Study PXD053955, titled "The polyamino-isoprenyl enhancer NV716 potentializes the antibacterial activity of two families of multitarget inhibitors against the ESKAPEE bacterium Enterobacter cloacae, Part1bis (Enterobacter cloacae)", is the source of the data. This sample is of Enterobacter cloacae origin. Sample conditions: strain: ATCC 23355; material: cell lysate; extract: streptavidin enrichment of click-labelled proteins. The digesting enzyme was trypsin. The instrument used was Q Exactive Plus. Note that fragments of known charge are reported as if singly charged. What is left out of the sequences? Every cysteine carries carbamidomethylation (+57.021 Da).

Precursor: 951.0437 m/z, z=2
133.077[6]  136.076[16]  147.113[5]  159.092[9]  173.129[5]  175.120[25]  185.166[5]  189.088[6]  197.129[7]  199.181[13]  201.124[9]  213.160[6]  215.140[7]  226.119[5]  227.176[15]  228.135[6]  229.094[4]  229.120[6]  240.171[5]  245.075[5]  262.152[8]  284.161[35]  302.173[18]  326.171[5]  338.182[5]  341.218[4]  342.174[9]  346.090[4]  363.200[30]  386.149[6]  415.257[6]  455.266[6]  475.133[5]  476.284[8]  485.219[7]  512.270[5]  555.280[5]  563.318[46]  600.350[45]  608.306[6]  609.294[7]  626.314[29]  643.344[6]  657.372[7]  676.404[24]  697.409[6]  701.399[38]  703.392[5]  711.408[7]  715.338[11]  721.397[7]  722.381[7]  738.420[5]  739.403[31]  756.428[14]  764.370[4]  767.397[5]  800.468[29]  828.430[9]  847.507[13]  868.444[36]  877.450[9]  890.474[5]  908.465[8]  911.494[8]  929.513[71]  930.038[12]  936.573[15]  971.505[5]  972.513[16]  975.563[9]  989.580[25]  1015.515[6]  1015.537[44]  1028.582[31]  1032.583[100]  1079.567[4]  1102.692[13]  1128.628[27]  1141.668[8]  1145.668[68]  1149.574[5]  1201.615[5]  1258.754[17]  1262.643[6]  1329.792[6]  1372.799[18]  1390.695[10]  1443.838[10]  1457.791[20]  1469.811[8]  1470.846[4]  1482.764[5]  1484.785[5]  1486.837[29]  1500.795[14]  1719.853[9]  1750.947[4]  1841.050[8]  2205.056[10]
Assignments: [(175.120, "y1"), (262.152, "y2"), (363.200, "y3"), (476.284, "y4"), (563.318, "y5"), (676.404, "y6"), (847.507, "y7"), (975.563, "y8"), (1032.583, "y9"), (1145.668, "y10"), (1258.754, "y11"), (1372.799, "y12"), (1486.837, "y13"), (800.468, "y14++"), (189.088, "b2"), (302.173, "b3"), (415.257, "b4"), (643.344, "b6"), (756.428, "b7"), (1469.811, "y13-NH3"), (284.161, "b3-H2O"), (512.270, "b5-NH3"), (626.314, "b6-NH3"), (738.420, "b7-H2O"), (739.403, "b7-NH3"), (173.129, "IS-CO internal"), (197.129, "TL-H2O internal"), (199.181, "LL-CO internal"), (201.124, "IS internal"), (215.140, "TL internal"), (227.176, "LL internal"), (228.135, "LN internal"), (229.094, "NN internal"), (341.218, "LLN internal"), (342.174, "LNN internal"), (455.266, "LLNN internal")]
Interpretation: STLLNNLLGQK(+43.01)ISITSR
Confidence: 90%
PTMs: carbamylation on K11; Formula: C81H145N25O27; Calculated mass: 1900.0742 Da; Intensity explained: 48%; Backbone bonds with an ion: 15 of 16; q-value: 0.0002; Order not shown by the fragments: S1-T2